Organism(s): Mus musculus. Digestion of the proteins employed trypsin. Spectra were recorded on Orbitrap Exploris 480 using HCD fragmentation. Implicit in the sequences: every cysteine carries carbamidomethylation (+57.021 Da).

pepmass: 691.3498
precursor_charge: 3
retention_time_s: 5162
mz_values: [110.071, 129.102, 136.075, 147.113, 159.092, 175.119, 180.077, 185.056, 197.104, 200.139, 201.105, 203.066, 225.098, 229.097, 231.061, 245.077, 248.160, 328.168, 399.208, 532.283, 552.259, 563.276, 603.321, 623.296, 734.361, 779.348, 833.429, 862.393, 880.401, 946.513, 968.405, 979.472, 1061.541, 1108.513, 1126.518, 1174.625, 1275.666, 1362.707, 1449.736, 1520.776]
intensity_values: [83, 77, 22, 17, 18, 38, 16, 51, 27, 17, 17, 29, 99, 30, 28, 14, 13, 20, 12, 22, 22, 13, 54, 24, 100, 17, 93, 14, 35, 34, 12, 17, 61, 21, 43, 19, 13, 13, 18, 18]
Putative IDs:
1. HSPMVASSTLDIVMANKDR - almost certain
Mods: none
Molecular formula: C86H146N26O29S2
Calculated mass: 2071.0190 Da
Matched intensity: 69%
Bond coverage: 13 of 18
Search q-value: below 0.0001
Source protein: Ribonucleoside-diphosphate reductase large subunit (Rrm1, P07742)
Residues: 112-130
Protein's organism: Mus musculus
Measured neutral mass: 2071.028 Da
Residues whose order the peaks leave open: H1-S2, P3-V5, N16-D18
Ions assigned: 175.119 [y1], 532.283 [y4], 603.321 [y5], 734.361 [y6], 833.429 [y7], 946.513 [y8], 1061.541 [y9], 1174.625 [y10], 1275.666 [y11], 1362.707 [y12], 1449.736 [y13], 1520.776 [y14], 225.098 [b2], 552.259 [b5], 623.296 [b6], 1126.518 [b11], 779.348 [b8-18], 880.401 [b9-18], 1108.513 [b11-18], 197.104 [a2], 328.168 [internal PMV], 399.208 [internal PMVA], 110.071 [immonium H]